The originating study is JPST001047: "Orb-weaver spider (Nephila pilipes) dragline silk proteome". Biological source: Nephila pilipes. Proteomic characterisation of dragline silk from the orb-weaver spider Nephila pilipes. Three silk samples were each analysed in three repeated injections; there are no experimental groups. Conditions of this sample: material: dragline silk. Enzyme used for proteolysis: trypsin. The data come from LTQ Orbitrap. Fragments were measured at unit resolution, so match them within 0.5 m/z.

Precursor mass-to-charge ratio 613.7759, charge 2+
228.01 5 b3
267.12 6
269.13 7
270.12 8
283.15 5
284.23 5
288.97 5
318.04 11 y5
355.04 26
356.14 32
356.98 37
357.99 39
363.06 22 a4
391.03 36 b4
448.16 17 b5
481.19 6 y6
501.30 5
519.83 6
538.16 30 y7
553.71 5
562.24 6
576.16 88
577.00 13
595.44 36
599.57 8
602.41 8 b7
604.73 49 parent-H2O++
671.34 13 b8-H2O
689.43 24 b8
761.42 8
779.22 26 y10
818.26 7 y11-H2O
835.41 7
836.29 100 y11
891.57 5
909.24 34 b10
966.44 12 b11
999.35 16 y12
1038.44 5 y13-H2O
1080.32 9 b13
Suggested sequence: GIGYGPGSGYGGGAG
Probability: 99%
Other possibilities: none
PTMs: none | Elemental formula: C53H75N15O19 | Error: +0.7 ppm | Explained intensity: 55% | Bond coverage: 9 of 14 | Protein: Major ampullate spidroin 3B variant 1 (MaSp3B1, A0A8X6QY90) | Protein's organism: Nephila pilipes | Precursor neutral mass: 1225.537 Da | Order not shown by the fragments: G1-G3, P6-G7, A14-G15